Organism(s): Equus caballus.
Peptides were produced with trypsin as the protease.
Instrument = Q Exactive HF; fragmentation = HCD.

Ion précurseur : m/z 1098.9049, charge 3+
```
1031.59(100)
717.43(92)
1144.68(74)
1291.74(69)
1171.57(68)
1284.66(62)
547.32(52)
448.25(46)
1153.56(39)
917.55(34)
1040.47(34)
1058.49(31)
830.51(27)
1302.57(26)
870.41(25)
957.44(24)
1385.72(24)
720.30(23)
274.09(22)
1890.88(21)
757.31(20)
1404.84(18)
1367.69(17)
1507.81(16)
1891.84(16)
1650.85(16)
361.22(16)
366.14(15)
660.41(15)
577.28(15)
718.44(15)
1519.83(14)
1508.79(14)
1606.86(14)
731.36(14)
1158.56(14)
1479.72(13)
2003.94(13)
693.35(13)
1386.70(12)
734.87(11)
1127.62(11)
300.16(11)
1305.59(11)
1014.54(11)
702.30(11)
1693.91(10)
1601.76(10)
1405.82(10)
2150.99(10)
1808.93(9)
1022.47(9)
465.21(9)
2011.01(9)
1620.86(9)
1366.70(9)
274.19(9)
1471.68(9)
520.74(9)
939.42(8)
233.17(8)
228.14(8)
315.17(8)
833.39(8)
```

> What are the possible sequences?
{"HLDEFDLSTILTTDSSDLFINSIGIVSSVR": 0.99}

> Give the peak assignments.
1031.59 y10 | 717.43 y7 | 1144.68 y11 | 1291.74 y12 | 1171.57 b10 | 1284.66 b11 | 547.32 y5 | 448.25 y4 | 1153.56 b10-H2O | 917.55 y9 | 1040.47 b9-H2O | 1058.49 b9 | 830.51 y8 | 870.41 b7 | 957.44 b8 | 1385.72 b12 | 1890.88 b17 | 757.31 b6 | 1404.84 y13 | 1367.69 b12-H2O | 361.22 y3 | 660.41 y6 | 577.28 b10-H2O++ | 1519.83 y14 | 1606.86 y15 | 2003.94 b18 | 693.35 b12++ | 734.87 b13-H2O++ | 1127.62 y11-NH3 | 1014.54 y10-NH3 | 1693.91 y16 | 1601.76 b14 | 2150.99 b19 | 1808.93 y17 | 2011.01 y19 | 274.19 y2 | 520.74 b9-H2O++ | 939.42 b8-H2O | 228.14 int. IN | 315.17 int. INS

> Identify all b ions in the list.
b6, b7, b8, b9, b10, b11, b12, b14, b17, b18 and b19.

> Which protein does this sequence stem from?
Prenylcysteine oxidase 1 (PCYOX1, F6TMF6), residues 359 to 388.

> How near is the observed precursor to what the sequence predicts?
The error is +7.9 ppm relative to the theoretical m/z of 1098.8962.